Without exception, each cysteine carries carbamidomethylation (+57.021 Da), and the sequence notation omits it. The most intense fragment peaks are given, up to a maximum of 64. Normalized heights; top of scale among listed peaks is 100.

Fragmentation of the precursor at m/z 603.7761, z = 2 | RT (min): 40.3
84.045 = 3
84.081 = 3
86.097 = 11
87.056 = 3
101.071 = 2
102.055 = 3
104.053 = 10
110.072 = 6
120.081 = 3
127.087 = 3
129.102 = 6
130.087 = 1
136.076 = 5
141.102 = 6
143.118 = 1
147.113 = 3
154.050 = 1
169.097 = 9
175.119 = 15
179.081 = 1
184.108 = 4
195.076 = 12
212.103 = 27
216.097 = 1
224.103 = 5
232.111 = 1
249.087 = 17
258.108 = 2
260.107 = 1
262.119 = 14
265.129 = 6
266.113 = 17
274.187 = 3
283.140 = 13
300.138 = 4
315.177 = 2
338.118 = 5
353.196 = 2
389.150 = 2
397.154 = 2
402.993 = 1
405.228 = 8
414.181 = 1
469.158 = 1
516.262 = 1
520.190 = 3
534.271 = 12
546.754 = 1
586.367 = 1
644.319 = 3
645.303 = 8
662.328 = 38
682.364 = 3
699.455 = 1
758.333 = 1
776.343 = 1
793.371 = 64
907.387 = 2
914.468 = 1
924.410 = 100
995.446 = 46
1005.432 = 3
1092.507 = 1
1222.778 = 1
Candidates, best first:
1. NPAMMQEMVR (99%)
Modified residues: none
Formula: C48H83N15O15S3
Backbone bonds with an ion: 9 of 9
Source protein: Ubiquilin 1,2, putative (G4M0X2)
Taxon: Schistosoma mansoni
Measured neutral mass: 1205.538 Da
Labelled peaks: y1 175.119, y2 274.187, y3 405.228, y4 534.271, y5 662.328, y6 793.371, y7 924.410, y8 995.446, y9 1092.507, y9++ 546.754, b2 212.103, b3 283.140, b4 414.181, y4-H2O 516.262, y5-H2O 644.319, y5-NH3 645.303, y6-NH3 776.343, y7-NH3 907.387, b2-NH3 195.076, b3-H2O 265.129, b3-NH3 266.113, b4-NH3 397.154, a1 87.056, a2 184.108, int PA-CO 141.102, int PA 169.097, int MQ-CO 232.111, int QE 258.108, int MQ 260.107, int PAM 300.138, int MQE 389.150, int MMQE 520.190, imm(E-H2O) 84.045, imm(Q) 101.071, imm(E) 102.055, imm(M) 104.053

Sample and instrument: The sample analysed here came from Schistosoma mansoni. The sample: material: esophageal fragment; time: adult, 45 days after mouse infection. Digestion protease: trypsin.